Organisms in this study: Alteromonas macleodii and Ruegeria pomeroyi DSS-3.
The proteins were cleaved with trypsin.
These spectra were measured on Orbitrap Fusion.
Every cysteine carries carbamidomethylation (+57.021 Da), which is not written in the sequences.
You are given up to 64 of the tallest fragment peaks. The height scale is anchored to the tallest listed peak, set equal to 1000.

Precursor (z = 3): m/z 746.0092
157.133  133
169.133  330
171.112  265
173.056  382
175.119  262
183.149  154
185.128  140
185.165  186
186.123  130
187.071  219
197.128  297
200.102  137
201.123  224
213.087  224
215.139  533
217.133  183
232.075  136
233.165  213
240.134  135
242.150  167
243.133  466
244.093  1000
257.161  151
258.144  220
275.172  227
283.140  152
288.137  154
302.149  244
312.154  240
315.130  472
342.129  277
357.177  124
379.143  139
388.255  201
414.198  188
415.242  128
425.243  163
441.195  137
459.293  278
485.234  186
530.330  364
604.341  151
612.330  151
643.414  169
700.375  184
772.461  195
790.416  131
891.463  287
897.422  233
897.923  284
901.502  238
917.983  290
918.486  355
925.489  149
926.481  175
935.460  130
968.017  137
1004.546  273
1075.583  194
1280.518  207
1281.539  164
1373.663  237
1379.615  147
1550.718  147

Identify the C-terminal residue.
It is lysine (K).

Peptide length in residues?
The peptide is 21 residues long.

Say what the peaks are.
275.172 [y2 +QK] | 388.255 [y3 +I] | 459.293 [y4 +A] | 530.330 [y5 +A] | 643.414 [y6 +L] | 772.461 [y7 +E] | 901.502 [y8 +E] | 1373.663 [y12] | 173.056 [b2 +DG] | 244.093 [b3 +A] | 315.130 [b4 +A] | 414.198 [b5 +V] | 485.234 [b6 +A] | 257.161 [y2-H2O] | 258.144 [y2-NH3] | 200.102 [GAA internal] | 242.150 [AAV internal] | 342.129 [PDE internal] | 379.143 [AFC internal]

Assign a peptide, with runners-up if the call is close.
DGAAVAFCAPDEMEELAAIQK
Assignment confidence: high, 90%

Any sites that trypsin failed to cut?
None were missed.

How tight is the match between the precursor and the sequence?
The theoretical m/z is 746.0135, which gives an error of -5.8 ppm.